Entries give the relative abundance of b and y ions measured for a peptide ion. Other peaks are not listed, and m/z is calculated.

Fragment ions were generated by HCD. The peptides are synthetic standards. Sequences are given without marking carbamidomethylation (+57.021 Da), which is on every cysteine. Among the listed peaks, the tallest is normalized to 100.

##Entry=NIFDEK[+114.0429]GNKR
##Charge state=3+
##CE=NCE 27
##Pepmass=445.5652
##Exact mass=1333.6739
ProductMz | rel_int | label
175.12 | 3 | y1
228.13 | 5 | b2
358.71 | 2 | y5++
417.26 | 4 | y3
423.23 | 10 | y6++
474.28 | 6 | y4
480.75 | 15 | y7++
554.28 | 100 | y8++
610.82 | 7 | y9++
716.42 | 3 | y5
845.46 | 2 | y6
960.49 | 2 | y7
//

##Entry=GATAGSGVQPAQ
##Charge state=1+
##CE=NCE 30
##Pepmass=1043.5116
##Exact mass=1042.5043
ProductMz | rel_int | label
147.08 | 20 | y1
218.11 | 44 | y2
230.11 | 7 | b3
301.15 | 21 | b4
315.17 | 100 | y3
358.17 | 10 | b5
443.22 | 35 | y4
502.23 | 15 | b7
601.29 | 42 | b8
729.35 | 31 | b9
897.44 | 9 | b11
//

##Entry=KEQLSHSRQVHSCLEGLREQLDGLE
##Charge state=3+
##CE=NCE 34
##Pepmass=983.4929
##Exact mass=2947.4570
ProductMz | rel_int | label
148.06 | 100 | y1
258.14 | 41 | b2
261.14 | 32 | y2
386.20 | 55 | b3
483.76 | 18 | b8++
499.29 | 36 | b4
547.79 | 23 | b9++
597.32 | 45 | b10++
665.85 | 100 | b11++
709.37 | 68 | b12++
723.38 | 23 | b6
789.38 | 32 | b13++
810.41 | 18 | b7
878.42 | 50 | y15++
910.45 | 59 | b15++
995.50 | 23 | b17++
1073.55 | 23 | b18++
1094.57 | 36 | b9
1113.55 | 86 | y19++
1129.58 | 86 | y10
1182.08 | 64 | y20++
1193.64 | 41 | b10
1225.60 | 91 | y21++
1258.63 | 36 | y11
1282.14 | 41 | y22++
1316.16 | 32 | b22++
1344.67 | 41 | b23++
1410.69 | 23 | y24++
//

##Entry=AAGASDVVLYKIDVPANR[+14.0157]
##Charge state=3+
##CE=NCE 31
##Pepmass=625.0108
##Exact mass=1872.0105
ProductMz | rel_int | label
136.07 | 4 | imm. Y
143.08 | 40 | b2
189.13 | 4 | y1
200.10 | 36 | b3
236.14 | 7 | y4++
271.14 | 8 | b4
374.21 | 2 | y3
463.77 | 13 | y8++
471.27 | 46 | y4
545.31 | 11 | y9++
570.34 | 33 | y5
572.27 | 3 | b7
601.85 | 15 | y10++
651.38 | 30 | y11++
685.36 | 41 | y6
700.92 | 17 | y12++
758.43 | 15 | y13++
784.42 | 2 | b9
798.45 | 46 | y7
801.95 | 54 | y14++
837.46 | 18 | y15++
865.98 | 100 | y16++
901.49 | 14 | y17++
926.54 | 36 | y8
1089.61 | 33 | y9
1202.69 | 21 | y10
1301.76 | 7 | y11
//

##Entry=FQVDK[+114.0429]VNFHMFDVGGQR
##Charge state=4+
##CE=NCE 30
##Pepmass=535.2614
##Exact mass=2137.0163
ProductMz | rel_int | label
175.12 | 8 | y1
180.60 | 2 | y3++
209.11 | 7 | y4++
258.65 | 3 | y5++
276.13 | 38 | b2
303.18 | 7 | y2
360.20 | 17 | y3
366.69 | 2 | b5++
375.20 | 6 | b3
417.22 | 100 | y4
490.23 | 3 | b4
516.29 | 17 | y5
523.75 | 9 | y9++
541.59 | 3 | b12+++
597.28 | 3 | y10++
615.31 | 5 | b9++
621.64 | 3 | y15+++
631.32 | 9 | y6
654.30 | 15 | y11++
655.31 | 5 | b16+++
680.83 | 2 | b10++
703.84 | 7 | y12++
732.37 | 3 | b5
778.38 | 12 | y7
811.87 | 20 | b12++
824.90 | 4 | y13++
831.44 | 3 | b6
882.42 | 5 | y14++
909.42 | 9 | y8
1046.48 | 3 | y9
//

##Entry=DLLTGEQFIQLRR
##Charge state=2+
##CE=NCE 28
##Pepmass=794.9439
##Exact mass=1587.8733
ProductMz | rel_int | label
175.12 | 18 | y1
229.12 | 11 | b2
342.20 | 6 | b3
443.25 | 5 | b4
480.79 | 16 | y7++
572.36 | 2 | y4
573.82 | 3 | y9++
624.35 | 8 | y10++
629.31 | 14 | b6
680.89 | 8 | y11++
737.43 | 100 | y12++
757.37 | 1 | b7
904.44 | 2 | b8
1146.64 | 2 | y9
1247.69 | 2 | y10
1414.77 | 8 | b12
//

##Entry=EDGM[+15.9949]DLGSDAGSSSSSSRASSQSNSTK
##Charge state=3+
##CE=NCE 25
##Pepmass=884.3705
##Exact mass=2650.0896
ProductMz | rel_int | label
449.13 | 3 | b4
663.82 | 1 | y13++
664.33 | 1 | y6
677.24 | 4 | b6
707.33 | 3 | y14++
750.85 | 5 | y15++
751.36 | 3 | y7
794.36 | 3 | y16++
822.87 | 16 | y17++
858.39 | 13 | y18++
915.91 | 13 | y19++
959.42 | 22 | y20++
987.93 | 100 | y21++
1044.48 | 21 | y22++
1101.99 | 18 | y23++
1204.02 | 3 | y25++
//

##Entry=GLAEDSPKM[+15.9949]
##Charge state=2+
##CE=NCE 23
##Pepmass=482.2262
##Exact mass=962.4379
ProductMz | rel_int | label
166.05 | 7 | y1
171.11 | 45 | b2
242.15 | 28 | b3
294.15 | 3 | y2
361.65 | 2 | y6++
371.19 | 11 | b4
391.20 | 17 | y3
397.17 | 43 | y7++
453.72 | 4 | y8++
478.23 | 21 | y4
486.22 | 7 | b5
573.25 | 5 | b6
593.26 | 58 | y5
722.30 | 52 | y6
793.34 | 100 | y7
798.40 | 3 | b8
//

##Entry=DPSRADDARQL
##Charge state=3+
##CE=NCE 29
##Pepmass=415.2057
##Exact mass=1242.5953
ProductMz | rel_int | label
132.10 | 3 | y1
213.09 | 3 | b2
228.61 | 2 | b4++
264.13 | 4 | b5++
321.65 | 4 | b6++
416.26 | 6 | y3
456.22 | 1 | b4
472.75 | 6 | y8++
487.30 | 20 | y4
492.73 | 2 | b9++
516.27 | 100 | y9++
527.26 | 3 | b5
556.76 | 3 | b10++
564.79 | 31 | y10++
602.33 | 9 | y5
642.28 | 5 | b6
717.35 | 2 | y6
788.39 | 2 | y7
//

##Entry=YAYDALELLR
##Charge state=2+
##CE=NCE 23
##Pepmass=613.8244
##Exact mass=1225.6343
ProductMz | rel_int | label
175.12 | 15 | y1
235.11 | 100 | b2
288.20 | 23 | y2
398.17 | 16 | b3
401.29 | 13 | y3
496.77 | 38 | y8++
513.20 | 16 | b4
530.33 | 34 | y4
532.29 | 2 | y9++
584.24 | 12 | b5
643.41 | 35 | y5
697.32 | 6 | b6
714.45 | 33 | y6
826.36 | 4 | b7
829.48 | 51 | y7
939.45 | 3 | b8
992.54 | 100 | y8
1052.53 | 2 | b9
1063.58 | 19 | y9
//

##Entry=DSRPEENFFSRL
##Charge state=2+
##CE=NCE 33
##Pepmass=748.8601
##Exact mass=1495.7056
ProductMz | rel_int | label
132.10 | 1 | y1
203.07 | 3 | b2
359.17 | 13 | b3
375.24 | 1 | y3
522.30 | 1 | y4
569.78 | 8 | y9++
585.26 | 4 | b5
647.83 | 3 | y10++
669.37 | 1 | y5
683.31 | 8 | b11++
691.35 | 100 | y11++
714.31 | 3 | b6
783.41 | 5 | y6
828.35 | 4 | b7
912.46 | 4 | y7
975.42 | 4 | b8
1122.49 | 3 | b9
1138.55 | 17 | y9
//